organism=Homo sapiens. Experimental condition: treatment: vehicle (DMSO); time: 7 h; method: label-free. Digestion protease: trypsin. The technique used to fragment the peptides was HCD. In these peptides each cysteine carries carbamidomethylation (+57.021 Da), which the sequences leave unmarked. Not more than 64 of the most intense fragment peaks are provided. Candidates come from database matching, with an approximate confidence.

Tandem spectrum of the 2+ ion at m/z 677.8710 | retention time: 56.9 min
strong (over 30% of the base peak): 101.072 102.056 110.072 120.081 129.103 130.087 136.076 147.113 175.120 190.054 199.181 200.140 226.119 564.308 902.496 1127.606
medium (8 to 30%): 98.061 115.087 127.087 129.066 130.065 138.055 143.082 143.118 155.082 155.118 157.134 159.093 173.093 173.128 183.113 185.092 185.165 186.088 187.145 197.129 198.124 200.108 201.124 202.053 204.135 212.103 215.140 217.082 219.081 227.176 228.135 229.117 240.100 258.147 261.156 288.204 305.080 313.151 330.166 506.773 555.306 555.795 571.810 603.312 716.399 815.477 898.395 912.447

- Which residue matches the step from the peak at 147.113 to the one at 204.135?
  The gap is 57.022, which matches glycine (G), residue mass 57.021.

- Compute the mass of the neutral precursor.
  1353.727 Da, where the mass equals 2 times (m/z − 1.00728).

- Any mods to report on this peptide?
  None.

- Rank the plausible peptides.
  NLPQSVIENVGGK
Confidence in the match: 99%

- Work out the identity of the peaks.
  101.072: imm Q; 102.056: imm E; 129.103: y1-H2O; 130.087: y1-NH3; 147.113: y1; 200.140: a2; 204.135: y2; 228.135: b2; 261.156: y3; 313.151: internal-PQS; 506.773: y10-H2O 2+; 555.306: y11-H2O 2+; 555.795: y11-NH3 2+; 564.308: y11 2+; 603.312: y6; 716.399: y7; 902.496: y9; 1127.606: y11

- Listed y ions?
  y1, y2, y3, y6, y7, y9 and y11.